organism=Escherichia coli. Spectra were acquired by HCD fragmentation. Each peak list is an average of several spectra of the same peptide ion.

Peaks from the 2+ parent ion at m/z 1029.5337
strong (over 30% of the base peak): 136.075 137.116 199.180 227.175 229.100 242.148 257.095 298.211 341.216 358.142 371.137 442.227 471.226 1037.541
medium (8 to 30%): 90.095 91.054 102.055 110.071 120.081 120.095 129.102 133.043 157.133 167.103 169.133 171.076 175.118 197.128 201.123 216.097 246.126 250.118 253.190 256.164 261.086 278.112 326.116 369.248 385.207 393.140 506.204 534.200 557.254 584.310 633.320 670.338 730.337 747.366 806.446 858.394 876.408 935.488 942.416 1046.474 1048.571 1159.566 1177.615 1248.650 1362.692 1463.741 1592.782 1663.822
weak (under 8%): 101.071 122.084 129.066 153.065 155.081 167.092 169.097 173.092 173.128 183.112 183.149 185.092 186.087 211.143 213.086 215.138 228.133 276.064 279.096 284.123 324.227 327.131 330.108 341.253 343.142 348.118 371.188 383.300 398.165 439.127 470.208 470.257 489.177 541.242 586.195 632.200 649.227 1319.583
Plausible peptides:
1. ILALAETN[Deamidated]AQLEK[Deamidated]LDAEGR[Deamidated] | 0.30
2. ILALAETNAQ[Deamidated]LEK[Deamidated]LDAEGR[Deamidated] | 0.30
3. DKLHLSVMSEVNRQVM[Oxidation]R | 0.15
Interpreted peaks, taking the likeliest candidate: 227.175 b2+, 298.211 b3+, 216.097 y2-NH3+, 199.180 a2+, 101.071 Imm-Q, 102.055 Imm-E